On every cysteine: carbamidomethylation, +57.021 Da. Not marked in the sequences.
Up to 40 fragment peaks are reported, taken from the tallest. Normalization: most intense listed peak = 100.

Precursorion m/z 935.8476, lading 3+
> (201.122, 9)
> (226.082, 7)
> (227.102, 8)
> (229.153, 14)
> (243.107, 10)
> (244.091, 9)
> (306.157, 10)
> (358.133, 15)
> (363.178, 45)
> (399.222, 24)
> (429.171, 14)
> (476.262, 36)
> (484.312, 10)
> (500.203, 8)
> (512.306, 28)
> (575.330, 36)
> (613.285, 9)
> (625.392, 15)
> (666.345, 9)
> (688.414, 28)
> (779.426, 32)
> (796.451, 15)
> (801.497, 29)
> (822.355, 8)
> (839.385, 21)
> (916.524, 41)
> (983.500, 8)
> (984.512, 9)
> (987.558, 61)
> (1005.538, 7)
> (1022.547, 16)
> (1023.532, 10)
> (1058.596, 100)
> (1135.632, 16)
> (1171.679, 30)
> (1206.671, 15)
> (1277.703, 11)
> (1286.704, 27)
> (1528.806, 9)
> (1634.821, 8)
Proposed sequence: LGIDLIGNPELAANQDIAADLLVLGMR [very high, 99%]
Modifications: none; Chemical formula: C123H209N33O39S; Mass error: +3.7 ppm; Neutral mass: 2804.521 Da; Order not shown by the fragments: L1-D4, G7-N8, P9-E10, N14-Q15, M26-R27
Ions assigned:
> (201.122, 9) unknown
> (226.082, 7) unknown
> (227.102, 8) int. PE
> (229.153, 14) unknown
> (243.107, 10) int. NQ
> (244.091, 9) int. QD
> (306.157, 10) y2
> (358.133, 15) int. NQD
> (363.178, 45) y3
> (399.222, 24) b4
> (429.171, 14) int. ANQD
> (476.262, 36) y4
> (484.312, 10) a5
> (500.203, 8) unknown
> (512.306, 28) b5
> (575.330, 36) y5
> (613.285, 9) unknown
> (625.392, 15) b6
> (666.345, 9) unknown
> (688.414, 28) y6
> (779.426, 32) b8-NH3
> (796.451, 15) b8
> (801.497, 29) y7
> (822.355, 8) unknown
> (839.385, 21) unknown
> (916.524, 41) y8
> (983.500, 8) unknown
> (984.512, 9) unknown
> (987.558, 61) y9
> (1005.538, 7) y19++
> (1022.547, 16) b10
> (1023.532, 10) unknown
> (1058.596, 100) y10
> (1135.632, 16) b11
> (1171.679, 30) y11
> (1206.671, 15) b12
> (1277.703, 11) b13
> (1286.704, 27) y12
> (1528.806, 9) y14
> (1634.821, 8) b16

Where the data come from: Sample from Phormidium sp. OSCR. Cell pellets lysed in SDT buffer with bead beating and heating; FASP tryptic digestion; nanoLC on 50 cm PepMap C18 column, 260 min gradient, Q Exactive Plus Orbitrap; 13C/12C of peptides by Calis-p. Sample details: material: cell pellet; treatment: 13C-bicarbonate (2% 13C); setting: stirred photobioreactor, 16:8 h light:dark. Protein digestion was performed with trypsin. Precursors were fragmented using HCD.